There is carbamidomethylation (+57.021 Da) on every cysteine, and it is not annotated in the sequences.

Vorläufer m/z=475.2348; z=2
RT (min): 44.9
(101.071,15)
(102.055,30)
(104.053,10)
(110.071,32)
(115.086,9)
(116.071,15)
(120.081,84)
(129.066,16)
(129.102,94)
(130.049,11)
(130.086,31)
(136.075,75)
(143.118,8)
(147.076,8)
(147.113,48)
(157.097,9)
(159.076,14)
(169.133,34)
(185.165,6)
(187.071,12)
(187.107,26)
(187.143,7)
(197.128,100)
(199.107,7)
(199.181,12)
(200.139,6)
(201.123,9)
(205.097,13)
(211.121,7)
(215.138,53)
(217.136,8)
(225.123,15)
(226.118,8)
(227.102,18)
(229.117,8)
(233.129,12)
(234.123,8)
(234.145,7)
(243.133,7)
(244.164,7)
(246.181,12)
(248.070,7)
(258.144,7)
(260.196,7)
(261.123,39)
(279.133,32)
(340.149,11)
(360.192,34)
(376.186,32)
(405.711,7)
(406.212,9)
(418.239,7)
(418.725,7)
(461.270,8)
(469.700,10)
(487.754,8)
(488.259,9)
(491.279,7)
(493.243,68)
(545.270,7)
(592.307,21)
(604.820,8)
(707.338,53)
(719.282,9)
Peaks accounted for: y1 147.113 | y2 246.181 | y3 406.212 | y4 493.243 | y5 592.307 | y6 707.338 | b2 243.133 | y1-H2O 129.102 | y1-NH3 130.086 | b2-H2O 225.123 | b3-H2O 340.149 | a1 102.055 | a2 215.138
First choice: EIDVSCVK (99%)
Elemental formula: C39H68N10O15S
Monoisotopic mass: 948.4586 Da
Error: -3.8 ppm
Intensity explained: 34%
Backbone bonds with an ion: 6 of 7
Observed mass: 948.455 Da
Order not fixed by the main ion series: E1-I2

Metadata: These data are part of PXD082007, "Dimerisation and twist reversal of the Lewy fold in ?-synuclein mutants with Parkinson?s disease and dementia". The biological material was derived from Homo sapiens. Proteins were proteolysed with trypsin. Frag. method: HCD.